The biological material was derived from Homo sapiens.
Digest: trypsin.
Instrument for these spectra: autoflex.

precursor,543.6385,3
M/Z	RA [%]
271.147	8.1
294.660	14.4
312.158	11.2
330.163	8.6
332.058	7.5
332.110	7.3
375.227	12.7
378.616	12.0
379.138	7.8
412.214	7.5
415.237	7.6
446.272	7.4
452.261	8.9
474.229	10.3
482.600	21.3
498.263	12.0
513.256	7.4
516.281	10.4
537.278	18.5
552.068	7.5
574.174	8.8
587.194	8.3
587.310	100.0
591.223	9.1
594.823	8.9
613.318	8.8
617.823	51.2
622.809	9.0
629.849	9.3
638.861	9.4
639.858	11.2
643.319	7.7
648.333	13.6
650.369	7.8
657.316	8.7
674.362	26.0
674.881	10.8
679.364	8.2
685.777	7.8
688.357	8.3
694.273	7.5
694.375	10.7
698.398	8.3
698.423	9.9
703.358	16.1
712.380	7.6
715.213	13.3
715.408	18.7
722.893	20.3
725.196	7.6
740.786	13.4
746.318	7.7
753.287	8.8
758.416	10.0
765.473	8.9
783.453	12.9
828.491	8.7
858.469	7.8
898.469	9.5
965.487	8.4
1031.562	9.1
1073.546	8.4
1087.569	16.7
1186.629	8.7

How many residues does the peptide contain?
Length: 15 residues.

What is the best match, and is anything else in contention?
AIPLFGN[Deamidated]SLKPDSLR - 0.95

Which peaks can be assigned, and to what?
y5 (587.310); y11 2+ (617.823); y12 2+ (674.362); y6 (715.408); y13 2+ (722.893); y7 (828.491); y10 (1087.569)

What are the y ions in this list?
y5, y6, y7, y10, y11, y12 and y13.

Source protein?
Aldo-keto reductase family 7 member A3 (AKR7A3, O95154), residues 78 to 92.

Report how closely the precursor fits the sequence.
The calculated m/z is 543.6384, so the error is +0.2 ppm.

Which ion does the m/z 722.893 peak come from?
The ion y13 2+ gives the peak at m/z 722.893; it corresponds to the last 13 residues (PLFGNSLKPDSLR), charge 2+.